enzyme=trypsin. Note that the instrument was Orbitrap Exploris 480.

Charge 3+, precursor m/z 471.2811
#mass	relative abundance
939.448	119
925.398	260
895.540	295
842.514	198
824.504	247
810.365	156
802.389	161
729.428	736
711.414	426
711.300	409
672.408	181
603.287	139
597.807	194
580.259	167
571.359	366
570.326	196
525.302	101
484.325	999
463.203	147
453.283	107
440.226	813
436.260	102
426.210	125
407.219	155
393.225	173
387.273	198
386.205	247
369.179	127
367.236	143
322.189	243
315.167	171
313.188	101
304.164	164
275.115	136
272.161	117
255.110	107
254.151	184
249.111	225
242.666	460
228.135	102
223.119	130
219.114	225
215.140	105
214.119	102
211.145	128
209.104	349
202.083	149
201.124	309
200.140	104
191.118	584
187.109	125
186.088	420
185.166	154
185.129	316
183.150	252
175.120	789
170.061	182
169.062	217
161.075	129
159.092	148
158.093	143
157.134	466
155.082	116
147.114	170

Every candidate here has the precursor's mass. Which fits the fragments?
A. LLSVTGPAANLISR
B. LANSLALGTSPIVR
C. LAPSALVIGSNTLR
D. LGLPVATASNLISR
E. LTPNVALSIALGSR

B = LANSLALGTSPIVR. Matching b and y ions: 1 for A, 11 for B, 2 for C, 1 for D and 3 for E.

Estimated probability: 98%
Assigned peaks:
175.120,y1
387.273,y3
484.325,y4
242.666,y4^2+
571.359,y5
672.408,y6
729.428,y7
842.514,y8
185.129,b2
386.205,b4
570.326,b6
158.093,y1-17
711.414,y7-18
824.504,y8-18
895.540,y9-18
369.179,b4-17
157.134,a2
183.150,internal-PI-28
186.088,internal-AN
201.124,internal-SL
202.083,internal-NS
211.145,internal-PI
254.151,internal-SLA-18
272.161,internal-SLA
315.167,internal-NSL